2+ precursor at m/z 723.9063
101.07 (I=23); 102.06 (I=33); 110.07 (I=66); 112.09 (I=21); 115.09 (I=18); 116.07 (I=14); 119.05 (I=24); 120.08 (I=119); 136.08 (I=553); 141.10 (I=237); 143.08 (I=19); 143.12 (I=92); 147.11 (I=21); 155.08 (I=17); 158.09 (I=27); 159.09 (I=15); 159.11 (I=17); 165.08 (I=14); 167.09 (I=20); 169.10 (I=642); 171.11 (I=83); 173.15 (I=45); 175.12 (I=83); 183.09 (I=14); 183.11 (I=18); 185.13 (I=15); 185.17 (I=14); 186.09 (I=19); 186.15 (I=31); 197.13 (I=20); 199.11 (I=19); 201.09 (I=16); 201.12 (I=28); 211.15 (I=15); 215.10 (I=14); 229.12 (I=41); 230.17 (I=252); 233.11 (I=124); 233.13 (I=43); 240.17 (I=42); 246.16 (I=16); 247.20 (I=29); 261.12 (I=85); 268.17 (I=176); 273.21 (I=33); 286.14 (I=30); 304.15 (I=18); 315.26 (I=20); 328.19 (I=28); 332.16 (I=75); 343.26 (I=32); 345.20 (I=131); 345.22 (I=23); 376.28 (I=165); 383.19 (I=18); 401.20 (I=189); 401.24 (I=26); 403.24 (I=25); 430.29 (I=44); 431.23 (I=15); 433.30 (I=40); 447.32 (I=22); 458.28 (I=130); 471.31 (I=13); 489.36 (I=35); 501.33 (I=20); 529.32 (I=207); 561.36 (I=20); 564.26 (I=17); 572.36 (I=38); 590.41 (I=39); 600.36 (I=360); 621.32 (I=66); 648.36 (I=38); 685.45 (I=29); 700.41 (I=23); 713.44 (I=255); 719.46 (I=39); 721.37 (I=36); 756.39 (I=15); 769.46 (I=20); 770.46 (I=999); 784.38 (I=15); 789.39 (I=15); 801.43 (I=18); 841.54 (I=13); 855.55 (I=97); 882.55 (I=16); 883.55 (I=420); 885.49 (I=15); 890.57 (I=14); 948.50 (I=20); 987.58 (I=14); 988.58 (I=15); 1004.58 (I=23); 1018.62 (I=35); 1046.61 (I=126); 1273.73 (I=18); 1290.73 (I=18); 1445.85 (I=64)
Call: (tmt)-DIAALGIYPAVD [secure]
Modifications: a TMT 6/10/11-plex tag on the N-terminus; Elemental formula: C64[13C]4H108N13[15N]O20; Monoisotopic mass: 1445.7969 Da; Error: +0.8 ppm; Matched intensity: 74%; Source protein: ATP synthase subunit beta (atpD, Q0K5M7)
Fragment annotation:
233.11  y2
304.15  y3
401.20  y4
564.26  y5
345.20  b1
458.28  b2
529.32  b3
600.36  b4
713.44  b5
770.46  b6
883.55  b7
1046.61  b8
215.10  y2-H2O
286.14  y3-H2O
383.19  y4-H2O
430.29  a2
501.33  a3
572.36  a4
685.45  a5
855.55  a7
1018.62  a8
115.09  AA-CO internal
141.10  PA-CO internal
143.08  AA internal
143.12  LG-CO internal
169.10  PA internal
171.11  LG internal
185.13  IA internal
233.13  YP-CO internal
261.12  YP internal
268.17  PAV internal
332.16  YPA internal
431.23  GIYP internal
136.08  Imm-Y
230.17  tag ion

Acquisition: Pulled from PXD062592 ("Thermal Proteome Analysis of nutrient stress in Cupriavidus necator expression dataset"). organism=Cupriavidus necator H16. Cells lysed in urea or heated over a 30–100 °C gradient then lysed; tryptic digestion, TMT-10plex labelling for thermal profiling; nano-LC C18, 300 min gradient; Q Exactive positive mode, top-12 DDA HCD; MaxQuant search. Recorded for this sample: strain: H16; material: cells. The proteins underwent trypsin digestion. MS instrument: Q Exactive. Peaks come from MaxQuant's processed lists, in which most multiply charged fragments are given as 1+.